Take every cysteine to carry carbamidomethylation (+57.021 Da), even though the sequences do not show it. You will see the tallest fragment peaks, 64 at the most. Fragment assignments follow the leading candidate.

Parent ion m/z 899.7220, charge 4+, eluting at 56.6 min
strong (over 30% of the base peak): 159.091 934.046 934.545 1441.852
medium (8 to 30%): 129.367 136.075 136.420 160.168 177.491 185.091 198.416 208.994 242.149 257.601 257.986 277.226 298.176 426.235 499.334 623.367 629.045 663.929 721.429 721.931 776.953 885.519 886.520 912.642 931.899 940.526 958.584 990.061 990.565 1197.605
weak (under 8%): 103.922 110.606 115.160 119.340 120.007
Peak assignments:
499.334: y4
958.584: y8
1441.852: y13
721.429: y13++
885.519: y16++
934.046: y17++
776.953: y14-NH3++
298.176: int. PSL
426.235: int. LQPS
136.075: immonium Y
159.091: immonium W
721.931: y13++ M+1
Candidate sequences: {"IYM(+15.99)ANVENTSYWLQPSLQPSSVISIMKPVRK": "60%"}
Observed mass: 3594.859 Da

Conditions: Species sampled: Homo sapiens. Sample conditions: run type: fraction series; material: purified dynactin complex from brain; treatment: BS3 crosslinking; dose: 1.5 mM BS3; time: 2 hours crosslinking at 4 °C; extract: peptide size exclusion crosslink enrichment; fraction: SEC fraction 9. Digest: trypsin. Measurements were performed with Orbitrap Fusion Lumos as the instrument.